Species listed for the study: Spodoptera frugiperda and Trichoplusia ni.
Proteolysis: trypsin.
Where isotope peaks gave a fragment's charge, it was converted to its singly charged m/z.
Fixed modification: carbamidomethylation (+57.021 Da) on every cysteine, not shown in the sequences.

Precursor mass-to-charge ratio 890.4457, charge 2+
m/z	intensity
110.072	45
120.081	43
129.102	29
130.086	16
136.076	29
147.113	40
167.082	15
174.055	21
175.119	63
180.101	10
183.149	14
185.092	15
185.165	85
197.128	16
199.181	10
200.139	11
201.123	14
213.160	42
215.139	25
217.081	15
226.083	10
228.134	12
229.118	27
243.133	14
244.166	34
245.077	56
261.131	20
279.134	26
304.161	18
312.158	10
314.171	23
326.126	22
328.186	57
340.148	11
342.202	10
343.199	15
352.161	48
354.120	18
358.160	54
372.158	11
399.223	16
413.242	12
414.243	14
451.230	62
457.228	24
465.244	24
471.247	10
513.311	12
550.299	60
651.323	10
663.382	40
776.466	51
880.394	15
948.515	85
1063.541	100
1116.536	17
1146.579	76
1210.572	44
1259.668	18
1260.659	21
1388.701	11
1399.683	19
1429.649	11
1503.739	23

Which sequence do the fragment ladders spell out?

Taking the precursor at m/z 890.4457 with its charge of 2+, we get a neutral mass of 1778.877 Da.

With water plus a proton (19.018) as the starting point, the y ladder from the C-terminus reads:
y1 175.119: +156.101 = R
y2 304.161: +129.042 = E
y3 451.230: +147.069 = F
y4 550.299: +99.069 = V
y5 663.382: +113.083 = L/I
y6 776.466: +113.084 = L/I
y8 948.515: +172.049 = maybe D + G; order not shown
y9 1063.541: +115.026 = D
y10 1210.572: +147.031 = M(+15.99)
MH+ exceeds the last y ion by 569.31, corresponding to a gap (residues unknown)

b ladder (N-terminus first), start = proton (1.007):
b2 213.160: +212.153 = maybe L/I + V; order not shown
b3 328.186: +115.026 = D
b4 457.228: +129.042 = E

From b 457.228, y 1210.572 and the neutral mass: 113.09 = L/I

Reading, N- to C-terminus: <212.153>DELM[Oxidation]D<172.049>LLVFER (unresolved stretches are given as masses). Mass does not tell L from I, so L stands for either.

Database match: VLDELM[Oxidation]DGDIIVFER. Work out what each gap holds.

The gap of 212.153 is VL, calculated 212.152.
The gap of 172.049 is GD, calculated 172.048.
Whole peptide: calculated 1778.876 Da, measured 1778.877.

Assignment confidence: confident
Annotated peaks:
m/z 120.081: Imm-F
m/z 175.119: y1
m/z 185.165: a2
m/z 201.123: LD-CO internal
m/z 213.160: b2
m/z 215.139: EL-CO internal
m/z 217.081: DE-CO internal
m/z 229.118: LD internal
m/z 243.133: EL internal
m/z 245.077: DE internal
m/z 304.161: y2
m/z 328.186: b3
m/z 340.148: LDE-H2O internal
m/z 342.202: DII internal
m/z 358.160: LDE internal
m/z 399.223: GDII internal
m/z 451.230: y3
m/z 457.228: b4
m/z 471.247: LDEL internal
m/z 550.299: y4
m/z 663.382: y5
m/z 776.466: y6
m/z 948.515: y8
m/z 1063.541: y9
m/z 1146.579: y10-CH4SO
m/z 1210.572: y10
m/z 1259.668: y11-CH4SO
m/z 1388.701: y12-CH4SO
m/z 1503.739: y13-CH4SO